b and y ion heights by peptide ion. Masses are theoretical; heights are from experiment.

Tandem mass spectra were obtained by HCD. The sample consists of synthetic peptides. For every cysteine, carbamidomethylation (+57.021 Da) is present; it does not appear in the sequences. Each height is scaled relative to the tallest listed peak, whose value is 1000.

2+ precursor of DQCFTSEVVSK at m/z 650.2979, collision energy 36
147.11 185 = y1
234.14 786 = y2
244.09 1000 = b2
333.21 526 = y3
404.12 327 = b3
432.28 323 = y4
561.32 123 = y5
648.36 387 = y6
652.24 12 = b5
749.40 595 = y7
896.47 377 = y8
1056.50 321 = y9

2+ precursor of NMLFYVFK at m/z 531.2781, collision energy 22
147.11 27 = y1
246.09 386 = b2
294.18 59 = y2
359.17 220 = b3
393.25 40 = y3
408.74 17 = y6 2+
474.26 57 = y7 2+
506.24 24 = b4
556.31 138 = y4
669.31 5 = b5
703.38 573 = y5
768.37 9 = b6
816.47 1000 = y6
915.44 4 = b7
947.51 33 = y7

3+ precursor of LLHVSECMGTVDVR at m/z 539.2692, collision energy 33
175.12 125 = y1
227.18 17 = b2
244.65 28 = y4 2+
274.19 1000 = y2
275.67 9 = b5 2+
295.17 11 = y5 2+
323.68 3 = y6 2+
340.19 49 = b6 2+
364.23 291 = b3
389.21 252 = y3
420.21 92 = b7 2+
463.30 181 = b4
469.22 4 = y8 2+
485.73 6 = b8 2+
488.28 231 = y4
514.24 4 = b9 2+
550.33 74 = b5
564.76 4 = b10 2+
589.33 206 = y5
646.35 757 = y6
679.38 164 = b6
777.39 147 = y7
839.41 278 = b7
937.42 9 = y8
970.45 22 = b8
1027.47 27 = b9
1128.52 6 = b10

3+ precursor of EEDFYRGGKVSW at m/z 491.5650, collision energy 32
205.10 571 = y1
259.09 30 = b2
292.13 857 = y2
395.22 286 = y7 2+
476.75 1000 = y8 2+
550.29 585 = y9 2+
607.80 805 = y10 2+
672.32 108 = y11 2+
789.44 30 = y7
952.50 51 = y8

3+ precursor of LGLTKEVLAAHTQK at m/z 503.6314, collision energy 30
147.11 516 = y1
171.11 284 = b2
257.14 141 = y4 2+
284.20 36 = b3
292.66 140 = y5 2+
328.18 227 = y6 2+
371.23 91 = b7 2+
376.22 315 = y3
384.72 143 = y7 2+
498.78 30 = y9 2+
513.28 417 = y4
562.82 299 = y10 2+
567.34 30 = b11 2+
584.32 577 = y5
613.35 495 = y11 2+
617.86 55 = b12 2+
642.38 291 = b6
655.35 839 = y6
669.89 288 = y12 2+
698.40 1000 = y13 2+
741.45 655 = b7
768.44 333 = y7
854.53 151 = b8
867.50 145 = y8
925.57 48 = b9
996.55 274 = y9

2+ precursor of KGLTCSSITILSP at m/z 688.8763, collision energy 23
116.07 1000 = y1
203.10 688 = y2
474.74 138 = b9 2+
531.29 370 = b10 2+
587.83 542 = b11 2+
631.34 823 = b12 2+
948.48 165 = b9
1061.57 362 = b10
1174.65 480 = b11
1261.68 316 = b12

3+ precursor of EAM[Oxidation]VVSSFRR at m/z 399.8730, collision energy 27
175.12 167 = y1
201.09 17 = b2
239.65 9 = y3 2+
283.16 26 = y4 2+
326.68 512 = y5 2+
348.12 14 = b3
376.21 948 = y6 2+
425.75 1000 = y7 2+
499.27 272 = y8 2+
534.78 50 = y9 2+
565.32 20 = y4
652.35 58 = y5
751.42 15 = y6

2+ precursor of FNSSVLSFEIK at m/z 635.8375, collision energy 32
147.11 243 = y1
260.20 370 = y2
262.12 1000 = b2
349.15 174 = b3
389.24 174 = y3
436.18 27 = b4
535.25 23 = b5
536.31 232 = y4
623.34 663 = y5
736.42 974 = y6
835.49 412 = y7
922.52 359 = y8
1009.56 816 = y9
1123.60 152 = y10

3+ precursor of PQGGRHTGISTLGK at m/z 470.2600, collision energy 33
147.11 308 = y1
204.13 753 = y2
226.12 291 = b2
283.14 33 = b3
317.16 17 = b6 2+
317.22 191 = y3
367.69 25 = b7 2+
396.20 185 = b8 2+
418.27 82 = y4
452.74 230 = b9 2+
496.26 245 = b10 2+
496.26 245 = b5
505.30 194 = y5
546.78 197 = b11 2+
563.82 65 = y11 2+
592.33 1000 = y12 2+
603.32 47 = b12 2+
618.38 19 = y6
631.83 39 = b13 2+
633.32 30 = b6
656.36 843 = y13 2+
675.40 93 = y7
776.45 46 = y8
791.39 52 = b8
904.47 38 = b9
913.51 47 = y9
1092.55 20 = b11

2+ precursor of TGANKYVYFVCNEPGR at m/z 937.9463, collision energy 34
159.08 200 = b2
175.12 260 = y1
230.11 156 = b3
329.19 510 = y3
344.16 223 = b4
458.24 96 = y4
472.25 202 = b5
572.28 106 = y5
635.31 246 = b6
732.31 299 = y6
734.38 110 = b7
831.38 275 = y7
978.45 549 = y8
1141.51 979 = y9
1240.58 1000 = y10
1403.64 869 = y11
1531.74 98 = y12

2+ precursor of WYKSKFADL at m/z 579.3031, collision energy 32
132.10 390 = y1
247.13 311 = y2
283.14 154 = b4 2+
350.15 162 = b2
404.73 60 = y7 2+
465.23 72 = y4
486.26 71 = y8 2+
513.76 152 = b8 2+
593.33 190 = y5
680.36 542 = y6
808.46 1000 = y7
840.44 251 = b6
911.48 109 = b7
971.52 519 = y8

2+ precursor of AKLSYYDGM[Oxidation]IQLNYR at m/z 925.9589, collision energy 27
175.12 205 = y1
200.14 1000 = b2
313.22 687 = b3
338.18 258 = y2
400.26 350 = b4
452.23 412 = y3
563.32 413 = b5
565.31 455 = y4
644.80 47 = y10 2+
693.37 507 = y5
726.38 328 = b6
806.45 266 = y6
826.39 229 = y13 2+
841.41 541 = b7
890.44 245 = y14 2+
898.43 40 = b8
953.49 114 = y7
1010.51 962 = y8
1045.47 110 = b9
1125.54 732 = y9
1158.55 169 = b10
1286.61 117 = b11
1288.60 985 = y10
1399.69 128 = b12
1451.66 442 = y11
1513.74 73 = b13
1538.69 734 = y12
1651.78 383 = y13